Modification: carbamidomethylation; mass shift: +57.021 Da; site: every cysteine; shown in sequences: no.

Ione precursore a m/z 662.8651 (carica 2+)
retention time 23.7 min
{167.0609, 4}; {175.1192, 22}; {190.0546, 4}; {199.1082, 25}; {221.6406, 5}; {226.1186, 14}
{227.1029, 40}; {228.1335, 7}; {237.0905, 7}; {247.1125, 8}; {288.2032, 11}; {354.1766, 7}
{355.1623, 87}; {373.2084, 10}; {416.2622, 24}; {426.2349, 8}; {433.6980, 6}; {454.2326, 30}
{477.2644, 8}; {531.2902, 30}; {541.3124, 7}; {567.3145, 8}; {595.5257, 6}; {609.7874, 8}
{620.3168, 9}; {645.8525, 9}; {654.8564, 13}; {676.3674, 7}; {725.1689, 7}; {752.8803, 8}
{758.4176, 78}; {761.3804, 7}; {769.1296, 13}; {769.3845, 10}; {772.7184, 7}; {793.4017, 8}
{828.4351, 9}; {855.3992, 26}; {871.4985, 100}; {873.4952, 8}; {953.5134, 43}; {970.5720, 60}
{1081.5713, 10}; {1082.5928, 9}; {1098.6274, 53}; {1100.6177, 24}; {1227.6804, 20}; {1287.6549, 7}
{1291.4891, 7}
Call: PQ(+0.98)QVINIDQIR
Assignment confidence: firm
Molecular formula: C57H97N17O19 | Backbone bonds with an ion: 9 of 10 | Protein match: Glutamyl-tRNA(Gln) amidotransferase subunit B, mitochondrial (GATB, O75879) | Residues: 360-370 | Species: Homo sapiens | Stretches of unproven order: N6-I7
Labelled peaks: 871.4985 = y7, 355.1623 = b3, 758.4176 = y6, 970.5720 = y8, 1098.6274 = y9, 227.1029 = b2, 531.2902 = y4, 454.2326 = b4, 199.1082 = a2, 416.2622 = y3, 175.1192 = y1, 1227.6804 = y10, 288.2032 = y2, 567.3145 = b5, 426.2349 = a4, 228.1335 = internal-QV

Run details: Biological source: Homo sapiens. Protein amino groups acetylated, ubiquitin removed by USP2 catalytic core, freed lysine amines chemically tagged; ubiquitinated peptides isolated by COFRADIC fractionation; LC-MS/MS on Q Exactive. The sample: run type: fraction series; strain: Jurkat; material: cell lysate; extract: ubiquitinated peptides (COFRADIC enrichment); method: Q Exactive. How were the ions fragmented? By HCD.